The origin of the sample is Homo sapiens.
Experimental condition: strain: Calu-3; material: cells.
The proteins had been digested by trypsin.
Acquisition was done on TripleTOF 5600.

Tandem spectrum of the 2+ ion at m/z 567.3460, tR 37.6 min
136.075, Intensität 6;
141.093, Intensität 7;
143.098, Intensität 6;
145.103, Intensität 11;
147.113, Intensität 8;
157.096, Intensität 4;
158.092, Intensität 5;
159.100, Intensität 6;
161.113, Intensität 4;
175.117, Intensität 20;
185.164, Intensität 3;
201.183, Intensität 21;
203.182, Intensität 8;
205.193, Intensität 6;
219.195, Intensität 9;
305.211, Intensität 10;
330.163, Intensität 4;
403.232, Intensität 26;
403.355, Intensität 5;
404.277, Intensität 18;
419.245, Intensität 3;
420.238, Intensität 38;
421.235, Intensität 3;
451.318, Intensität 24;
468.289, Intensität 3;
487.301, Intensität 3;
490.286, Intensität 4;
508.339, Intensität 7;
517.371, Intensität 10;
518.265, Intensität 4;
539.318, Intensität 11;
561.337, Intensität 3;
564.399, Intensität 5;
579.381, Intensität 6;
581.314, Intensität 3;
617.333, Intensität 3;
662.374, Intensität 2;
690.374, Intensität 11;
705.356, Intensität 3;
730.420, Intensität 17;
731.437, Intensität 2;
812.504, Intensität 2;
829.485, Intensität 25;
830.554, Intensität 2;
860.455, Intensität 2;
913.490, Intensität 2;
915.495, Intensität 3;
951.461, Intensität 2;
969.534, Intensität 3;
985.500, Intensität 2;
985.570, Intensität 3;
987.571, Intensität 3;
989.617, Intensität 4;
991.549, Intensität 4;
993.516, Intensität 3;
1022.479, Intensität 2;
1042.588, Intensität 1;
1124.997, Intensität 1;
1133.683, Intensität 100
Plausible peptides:
1) (+304.21)-VLVDVER - 95%
Elemental formula: C43[13C]7H88N13[15N]O15; Calculated monoisotopic mass: 1132.6759 Da; Matched intensity: 20%; Bonds covered: 6 of 6; Protein match: U1 small nuclear ribonucleoprotein 70 kDa (SNRNP70, P08621); Position in protein: 174-180; Neutral mass: 1132.677 Da
Assignments: y3 at 403.232 | y1 at 175.117 | b1 at 404.277 | y6 at 730.420 | b2 at 517.371 | y1-NH3 at 158.092 | y4 at 518.265 | y5 at 617.333 | b5 at 830.554